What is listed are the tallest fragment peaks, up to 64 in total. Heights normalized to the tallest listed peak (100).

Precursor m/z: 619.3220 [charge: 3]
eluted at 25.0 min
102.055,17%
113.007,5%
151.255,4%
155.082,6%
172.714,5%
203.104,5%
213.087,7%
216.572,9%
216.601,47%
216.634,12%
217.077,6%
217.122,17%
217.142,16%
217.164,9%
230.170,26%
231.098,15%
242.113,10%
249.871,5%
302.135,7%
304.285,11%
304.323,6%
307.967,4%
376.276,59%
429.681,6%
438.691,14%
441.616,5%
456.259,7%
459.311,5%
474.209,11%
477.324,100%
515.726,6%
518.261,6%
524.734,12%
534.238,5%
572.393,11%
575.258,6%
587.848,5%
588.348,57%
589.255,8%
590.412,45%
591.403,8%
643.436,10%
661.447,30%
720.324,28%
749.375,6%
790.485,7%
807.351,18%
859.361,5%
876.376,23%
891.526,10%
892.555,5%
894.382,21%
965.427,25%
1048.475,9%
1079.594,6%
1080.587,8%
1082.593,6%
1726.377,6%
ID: [TMT6plex]-QC[Carbamidomethyl]SDSSATEALTK[TMT6plex] (0.99)
Mods: a TMT 6/10/11-plex tag on the N-terminus, carbamidomethylation on C2 and a TMT 6/10/11-plex tag on K13
Chemical formula: C70[13C]8H132N18[15N]2O29S
Calculated mass: 1854.9399 Da
Precursor error: +2.3 ppm
Cleavages seen: 10 of 12
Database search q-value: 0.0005
Precursor neutral mass: 1854.944 Da
Fragment assignments: 376.28 (y1) | 477.32 (y2) | 590.41 (y3) | 661.45 (y4) | 790.49 (y5) | 891.53 (y6) | 518.26 (b2) | 720.32 (b4) | 807.35 (b5) | 894.38 (b6) | 965.43 (b7) | 459.31 (y2-H2O) | 572.39 (y3-H2O) | 643.44 (y4-H2O) | 876.38 (b6-H2O) | 1048.48 (b8-H2O) | 203.10 (internal-TE-CO) | 213.09 (internal-TE-H2O) | 231.10 (internal-TE) | 302.14 (internal-ATE) | 102.06 (imm(E)) | 230.17 (tag ion)

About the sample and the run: This sample is of Rattus norvegicus origin. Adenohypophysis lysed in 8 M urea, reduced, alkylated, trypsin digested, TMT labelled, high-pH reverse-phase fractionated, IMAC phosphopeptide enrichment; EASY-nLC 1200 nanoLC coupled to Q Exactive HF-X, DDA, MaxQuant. The sample: material: adenohypophysis; multiplexed conditions: negative control and GnRH (gonadorelin) treated. Digestion was done with trypsin. Fragmentation was carried out by HCD.